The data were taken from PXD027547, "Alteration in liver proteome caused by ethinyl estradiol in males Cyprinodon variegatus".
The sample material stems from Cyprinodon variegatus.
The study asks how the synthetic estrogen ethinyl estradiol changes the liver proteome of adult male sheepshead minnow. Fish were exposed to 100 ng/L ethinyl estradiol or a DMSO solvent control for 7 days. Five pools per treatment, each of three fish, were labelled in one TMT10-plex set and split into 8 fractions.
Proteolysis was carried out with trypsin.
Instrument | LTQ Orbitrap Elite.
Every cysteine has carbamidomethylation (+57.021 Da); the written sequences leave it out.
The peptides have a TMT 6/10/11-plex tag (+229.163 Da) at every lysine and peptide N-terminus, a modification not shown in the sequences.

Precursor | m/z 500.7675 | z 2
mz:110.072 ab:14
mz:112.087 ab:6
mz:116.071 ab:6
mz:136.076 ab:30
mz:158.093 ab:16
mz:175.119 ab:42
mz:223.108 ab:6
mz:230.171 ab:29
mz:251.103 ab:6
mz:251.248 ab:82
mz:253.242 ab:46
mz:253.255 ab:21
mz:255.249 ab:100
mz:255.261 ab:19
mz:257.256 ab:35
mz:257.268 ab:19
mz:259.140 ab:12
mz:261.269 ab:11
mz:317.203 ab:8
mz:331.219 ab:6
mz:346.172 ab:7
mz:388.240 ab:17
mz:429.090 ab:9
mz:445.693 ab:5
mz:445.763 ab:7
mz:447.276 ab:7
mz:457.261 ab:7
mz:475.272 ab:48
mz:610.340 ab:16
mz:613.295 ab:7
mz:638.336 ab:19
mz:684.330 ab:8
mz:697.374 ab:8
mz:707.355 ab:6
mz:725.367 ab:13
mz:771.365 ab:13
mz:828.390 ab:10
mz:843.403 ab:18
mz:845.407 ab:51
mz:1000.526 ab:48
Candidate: SASYSTR
Probability: 0.99
Alternative assignments: none
Modifications: only the fixed ones; Chemical formula: C39[13C]4H70N11[15N]O15; Theoretical neutral mass: 999.5188 Da; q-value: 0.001; Protein: Glyoxylate reductase/hydroxypyruvate reductase (A0A3Q2GP95); Measured neutral mass: 999.520 Da; Peptide ends: one end was not made by the enzyme; Order taken from the database: none
Assignments: 175.119 [y1] | 613.295 [y5] | 684.330 [y6] | 317.203 [b1] | 388.240 [b2] | 475.272 [b3] | 638.336 [b4] | 725.367 [b5] | 158.093 [y1-17] | 259.140 [y2-17] | 346.172 [y3-17] | 457.261 [b3-18] | 707.355 [b5-18] | 447.276 [a3] | 610.340 [a4] | 697.374 [a5] | 1000.526 [precursor] | 112.087 [immonium R-17] | 136.076 [immonium Y] | 230.171 [tag ion]